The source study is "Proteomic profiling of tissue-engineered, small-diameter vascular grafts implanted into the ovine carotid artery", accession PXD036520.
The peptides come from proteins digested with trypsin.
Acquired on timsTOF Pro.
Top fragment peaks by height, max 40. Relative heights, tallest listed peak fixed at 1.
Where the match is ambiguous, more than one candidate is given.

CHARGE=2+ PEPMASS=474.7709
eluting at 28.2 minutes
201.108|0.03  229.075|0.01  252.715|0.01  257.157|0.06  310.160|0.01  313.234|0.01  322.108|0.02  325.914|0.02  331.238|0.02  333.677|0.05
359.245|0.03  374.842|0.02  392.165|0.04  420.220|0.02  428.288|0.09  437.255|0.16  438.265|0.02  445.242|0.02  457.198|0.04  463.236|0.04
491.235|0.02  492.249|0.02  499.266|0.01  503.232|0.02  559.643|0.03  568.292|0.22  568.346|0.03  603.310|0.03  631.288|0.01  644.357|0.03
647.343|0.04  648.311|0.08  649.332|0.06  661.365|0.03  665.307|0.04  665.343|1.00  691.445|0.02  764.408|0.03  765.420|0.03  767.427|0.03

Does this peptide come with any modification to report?
None to report.

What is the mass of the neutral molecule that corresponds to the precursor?
With 1.00728 as the proton mass, (m/z − 1.00728) × 2 = 947.527 Da.

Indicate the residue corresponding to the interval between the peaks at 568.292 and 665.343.
The gap is 97.051, which matches proline (P), residue mass 97.053.

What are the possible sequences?
ALVPMYVR
Confidence: 0.99

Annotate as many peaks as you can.
665.34 -> y5+, 568.29 -> y4+, 437.26 -> y3+, 648.31 -> y5-NH3+, 257.16 -> y2-NH3+, 392.17 -> internal PMY, 764.41 -> y6+, 491.24 -> internal VPMY, 420.22 -> y3-NH3+

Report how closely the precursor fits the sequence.
The m/z calculates to 474.7704, so the error is +1.0 ppm.

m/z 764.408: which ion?
The ion y6+ gives the peak at m/z 764.408; it corresponds to the last 6 residues (VPMYVR), charge 1+.

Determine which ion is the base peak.
The ion y5+ accounts for m/z 665.343: the last 5 residues (PMYVR), charge 1+.